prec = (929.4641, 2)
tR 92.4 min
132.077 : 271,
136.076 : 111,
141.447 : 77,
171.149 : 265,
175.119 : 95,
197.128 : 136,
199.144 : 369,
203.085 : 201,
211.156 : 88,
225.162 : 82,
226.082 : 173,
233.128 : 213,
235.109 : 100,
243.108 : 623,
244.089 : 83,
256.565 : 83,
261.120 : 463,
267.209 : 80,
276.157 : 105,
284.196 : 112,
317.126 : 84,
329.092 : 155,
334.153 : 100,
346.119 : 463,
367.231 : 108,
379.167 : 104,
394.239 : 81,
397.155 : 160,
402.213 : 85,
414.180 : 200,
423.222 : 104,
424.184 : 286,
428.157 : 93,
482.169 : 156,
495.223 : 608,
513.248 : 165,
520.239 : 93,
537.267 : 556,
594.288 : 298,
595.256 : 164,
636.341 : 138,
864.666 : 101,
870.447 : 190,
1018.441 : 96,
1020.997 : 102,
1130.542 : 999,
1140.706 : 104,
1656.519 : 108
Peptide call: VCNQIGIPYYAVNFEK
Estimated confidence: secure
Other candidates: none close
Chemical formula: C86H128N20O24S
Explained intensity: 43%
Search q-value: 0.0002
Protein match: tRNA-specific 2-thiouridylase MnmA (trmU, A0A0B6AQL2)
Protein positions: 63-78
Protein's organism: Priestia megaterium
Precursor neutral mass: 1856.914 Da
Fragment assignments:
ion	m/z
imm Y	136.076
b2+	203.085
y2+	276.157
internal IGI	284.196
b3+	317.126
internal CNQ	346.119
y3+	423.222
internal PYY	424.184
b4-NH3+	428.157
internal PYYA	495.223
y4-NH3+	520.239
y4+	537.267
y5+	636.341
y7+	870.447
y9+	1130.542

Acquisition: Species: Priestia megaterium NBRC 15308 = ATCC 14581. Conditions of this sample: strain: NBRC 15308 (ATCC 14581). Cleaved with trypsin. Recorded on Q Exactive.